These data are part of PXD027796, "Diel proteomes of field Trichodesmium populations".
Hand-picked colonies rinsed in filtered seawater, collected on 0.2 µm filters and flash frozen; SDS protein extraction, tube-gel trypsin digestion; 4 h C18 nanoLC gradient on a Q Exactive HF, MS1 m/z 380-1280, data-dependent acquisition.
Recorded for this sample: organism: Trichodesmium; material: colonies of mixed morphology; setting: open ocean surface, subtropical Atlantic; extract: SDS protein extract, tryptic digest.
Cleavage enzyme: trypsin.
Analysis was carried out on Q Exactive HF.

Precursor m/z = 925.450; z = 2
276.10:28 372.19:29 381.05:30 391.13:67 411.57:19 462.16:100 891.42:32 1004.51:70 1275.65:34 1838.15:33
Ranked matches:
* M(ox)QDAITAVINSSD(cam)VQGK (confidence 0.25)
* M(ox)QDAITAVINSSDVQGK(cam) (confidence 0.10)
* another sequence or form (confidence 0.65)
Interpreted peaks for the first candidate: y_8 891.42 | y_9 1004.51 | y_12 1275.65 | b_2 276.10 | b_3 391.13 | b_4 462.16